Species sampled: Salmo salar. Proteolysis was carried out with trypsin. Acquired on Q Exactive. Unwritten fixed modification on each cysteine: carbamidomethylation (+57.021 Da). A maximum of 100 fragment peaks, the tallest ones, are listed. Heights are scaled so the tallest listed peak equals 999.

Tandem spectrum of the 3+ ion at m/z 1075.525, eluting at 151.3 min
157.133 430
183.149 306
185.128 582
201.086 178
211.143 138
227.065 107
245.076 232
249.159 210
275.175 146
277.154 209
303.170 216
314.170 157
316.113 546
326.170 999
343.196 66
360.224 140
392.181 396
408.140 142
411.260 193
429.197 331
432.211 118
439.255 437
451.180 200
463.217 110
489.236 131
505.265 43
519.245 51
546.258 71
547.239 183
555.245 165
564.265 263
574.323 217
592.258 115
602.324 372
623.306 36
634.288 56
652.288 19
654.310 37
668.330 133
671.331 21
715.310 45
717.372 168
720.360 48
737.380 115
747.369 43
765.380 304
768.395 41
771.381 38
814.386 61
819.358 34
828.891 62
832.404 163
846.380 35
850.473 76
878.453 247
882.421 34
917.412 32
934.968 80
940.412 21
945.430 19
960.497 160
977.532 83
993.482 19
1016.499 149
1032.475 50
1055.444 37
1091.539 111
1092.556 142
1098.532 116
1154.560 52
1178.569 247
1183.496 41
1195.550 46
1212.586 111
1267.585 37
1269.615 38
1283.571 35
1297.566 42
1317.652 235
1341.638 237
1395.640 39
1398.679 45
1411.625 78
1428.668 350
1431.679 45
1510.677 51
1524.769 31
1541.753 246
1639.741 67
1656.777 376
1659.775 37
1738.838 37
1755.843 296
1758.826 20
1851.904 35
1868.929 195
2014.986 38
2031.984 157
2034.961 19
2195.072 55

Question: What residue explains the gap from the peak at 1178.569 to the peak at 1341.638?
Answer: A difference of 163.069 is observed; it matches tyrosine (Y), residue mass 163.063.

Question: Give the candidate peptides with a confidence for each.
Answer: LAEDYPIDLYYLVDLSYSMKDDLENVK
Estimated confidence: high, 99%

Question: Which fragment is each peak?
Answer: 360.224 is y3, 717.372 is y6, 832.404 is y7, 960.497 is y8, 1091.539 is y9, 1178.569 is y10, 1341.638 is y11, 1428.668 is y12, 1541.753 is y13, 771.381 is y13^2+, 1656.777 is y14, 828.891 is y14^2+, 1755.843 is y15, 1868.929 is y16, 934.968 is y16^2+, 2031.984 is y17, 1016.499 is y17^2+, 2195.072 is y18, 1398.679 is y23^2+, 185.128 is b2, 314.170 is b3, 429.197 is b4, 592.258 is b5, 343.196 is y3-17, 814.386 is y7-18, 1639.741 is y14-17, 1851.904 is y16-17, 157.133 is a2, 564.265 is a5, 316.113 is int. AED, 326.170 is int. PID, 392.181 is int. DLY, 408.140 is int. EDY, 439.255 is int. PIDL, 489.236 is int. DYPI, 505.265 is int. IDLY, 555.245 is int. DLYY, 765.380 is int. PIDLYY

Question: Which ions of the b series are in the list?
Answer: b2, b3, b4 and b5.